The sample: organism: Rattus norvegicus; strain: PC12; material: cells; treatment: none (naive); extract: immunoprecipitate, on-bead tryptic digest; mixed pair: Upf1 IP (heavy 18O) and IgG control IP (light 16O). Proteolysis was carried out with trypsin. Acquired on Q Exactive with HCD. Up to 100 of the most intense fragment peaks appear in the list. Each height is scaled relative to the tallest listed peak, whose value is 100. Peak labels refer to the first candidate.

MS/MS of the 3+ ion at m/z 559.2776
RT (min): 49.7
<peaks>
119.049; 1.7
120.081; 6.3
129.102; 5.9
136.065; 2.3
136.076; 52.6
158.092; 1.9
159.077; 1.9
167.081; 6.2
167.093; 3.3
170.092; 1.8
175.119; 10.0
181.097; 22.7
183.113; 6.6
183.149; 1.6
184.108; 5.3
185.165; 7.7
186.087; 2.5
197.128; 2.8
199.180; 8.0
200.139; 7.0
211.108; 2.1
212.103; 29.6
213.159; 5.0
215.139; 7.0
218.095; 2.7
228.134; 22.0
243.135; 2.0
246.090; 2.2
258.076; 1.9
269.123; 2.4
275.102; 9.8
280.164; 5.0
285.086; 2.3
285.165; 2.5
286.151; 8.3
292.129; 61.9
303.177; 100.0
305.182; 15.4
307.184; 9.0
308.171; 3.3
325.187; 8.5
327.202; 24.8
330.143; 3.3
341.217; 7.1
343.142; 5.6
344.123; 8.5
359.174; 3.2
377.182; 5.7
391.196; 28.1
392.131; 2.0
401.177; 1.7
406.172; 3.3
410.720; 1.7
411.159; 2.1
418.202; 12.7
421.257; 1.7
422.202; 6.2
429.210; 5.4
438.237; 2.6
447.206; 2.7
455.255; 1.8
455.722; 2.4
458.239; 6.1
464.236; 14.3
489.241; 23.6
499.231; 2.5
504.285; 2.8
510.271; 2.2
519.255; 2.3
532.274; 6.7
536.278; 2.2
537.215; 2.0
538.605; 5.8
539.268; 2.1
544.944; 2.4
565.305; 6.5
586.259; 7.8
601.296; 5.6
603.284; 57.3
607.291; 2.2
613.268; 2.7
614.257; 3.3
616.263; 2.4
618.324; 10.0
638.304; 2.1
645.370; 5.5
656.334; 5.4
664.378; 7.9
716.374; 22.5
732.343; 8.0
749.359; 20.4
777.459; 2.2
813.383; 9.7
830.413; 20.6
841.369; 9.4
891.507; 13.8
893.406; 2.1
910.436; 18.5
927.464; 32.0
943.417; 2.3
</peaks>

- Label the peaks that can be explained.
  y1: 175.12
y2: 303.18
y3: 418.20
y4: 489.24
y5: 603.28
y6: 716.37
y7: 830.41
y8: 927.46
y8++: 464.24
b2: 292.13
b3: 391.20
b4: 504.29
b5: 618.32
b6: 749.36
y1-NH3: 158.09
y2-H2O: 285.17
y2-NH3: 286.15
y3-NH3: 401.18
y5-NH3: 586.26
y7-NH3: 813.38
y8-NH3: 910.44
y8-NH3++: 455.72
b2-NH3: 275.10
b5-NH3: 601.30
b6-NH3: 732.34
internal-PN-CO: 184.11
internal-VL-CO: 185.17
internal-NA: 186.09
internal-QV-CO: 200.14
internal-PN: 212.10
internal-VL: 213.16
internal-NM-CO: 218.10
internal-QV: 228.13
internal-NM: 246.09
internal-PNL: 325.19
internal-VLN: 327.20
internal-QVL: 341.22
internal-NMP: 343.14
internal-LNM: 359.17
imm(Y): 136.08

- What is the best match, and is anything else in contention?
  - YQVLNMPNLNADQR [99%]

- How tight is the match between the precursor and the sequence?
  Referenced to the computed m/z of 559.2789, the error is -2.3 ppm.